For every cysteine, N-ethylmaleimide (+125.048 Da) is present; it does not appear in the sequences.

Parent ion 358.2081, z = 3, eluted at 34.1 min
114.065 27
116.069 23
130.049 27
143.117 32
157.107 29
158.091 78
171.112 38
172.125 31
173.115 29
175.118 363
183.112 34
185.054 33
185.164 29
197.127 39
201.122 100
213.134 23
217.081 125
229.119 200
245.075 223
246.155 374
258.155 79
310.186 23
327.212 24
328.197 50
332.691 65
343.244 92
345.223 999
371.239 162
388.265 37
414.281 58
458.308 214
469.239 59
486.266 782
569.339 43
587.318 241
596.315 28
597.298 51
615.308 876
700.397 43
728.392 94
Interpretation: RTIDEIVAR
Certainty: near certain
Alternatives: none close
Theoretical neutral mass: 1071.6037 Da | Cleavages seen: 7 of 8 | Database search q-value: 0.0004 | Neutral mass: 1071.602 Da | Order not fixed by the main ion series: R1-T2
Fragment matches: y3 (345.22) | b5 (615.31) | b4 (486.27) | y2 (246.16) | y1 (175.12) | internal DE (245.08) | y4 (458.31) | internal ID (229.12) | b3 (371.24) | internal DE-CO (217.08) | internal ID-CO (201.12) | b6 (728.39) | a3 (343.24) | b2 (258.16) | y1-NH3 (158.09) | b4-NH3 (469.24) | b5-H2O (597.30) | y3-NH3 (328.20) | a6 (700.40) | y5-H2O (569.34) | internal VA (171.11) | internal VA-CO (143.12) | y1-H2O (157.11) | y3(2+) (173.12) | y3-H2O (327.21)

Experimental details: The study covers Yarrowia lipolytica and Rhodotorula toruloides. Experimental condition: strain: IFO0880; material: cells; method: label-free data-dependent acquisition, Orbitrap Fusion Lumos. Protease: trypsin. The technique used to fragment the peptides was HCD.